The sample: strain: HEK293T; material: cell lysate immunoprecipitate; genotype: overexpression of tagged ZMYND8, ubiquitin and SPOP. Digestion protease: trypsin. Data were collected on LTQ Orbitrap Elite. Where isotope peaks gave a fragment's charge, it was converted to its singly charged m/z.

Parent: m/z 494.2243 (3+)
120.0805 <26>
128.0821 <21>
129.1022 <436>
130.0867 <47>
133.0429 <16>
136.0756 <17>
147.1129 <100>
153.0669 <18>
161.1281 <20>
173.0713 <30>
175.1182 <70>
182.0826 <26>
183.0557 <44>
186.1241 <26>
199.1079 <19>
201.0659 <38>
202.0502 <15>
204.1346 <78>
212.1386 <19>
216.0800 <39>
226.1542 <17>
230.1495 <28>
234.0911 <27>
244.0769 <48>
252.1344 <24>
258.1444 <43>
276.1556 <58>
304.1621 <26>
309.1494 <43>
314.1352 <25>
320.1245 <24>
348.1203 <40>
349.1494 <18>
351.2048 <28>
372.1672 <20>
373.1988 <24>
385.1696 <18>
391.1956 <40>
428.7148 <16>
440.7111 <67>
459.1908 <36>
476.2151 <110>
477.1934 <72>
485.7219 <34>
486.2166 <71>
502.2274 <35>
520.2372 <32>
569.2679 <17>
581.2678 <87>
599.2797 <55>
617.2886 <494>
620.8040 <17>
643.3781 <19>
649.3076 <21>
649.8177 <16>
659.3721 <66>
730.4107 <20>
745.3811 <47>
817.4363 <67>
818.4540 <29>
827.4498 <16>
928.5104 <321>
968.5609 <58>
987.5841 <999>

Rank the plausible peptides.
GTRC(cam)C(cam)TKPESER - 0.99

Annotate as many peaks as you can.
133.0429 -> imm C(cam); 175.1182 -> y1; 304.1621 -> y2; 309.1494 -> y5++; 373.1988 -> y6++; 391.1956 -> y3; 502.2274 -> y4-H2O; 520.2372 -> y4; 599.2797 -> y5-H2O; 617.2886 -> y5; 745.3811 -> y6

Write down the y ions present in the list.
y1, y2, y3, y4, y5 and y6.

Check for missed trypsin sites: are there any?
1, on the C-terminal side of R3.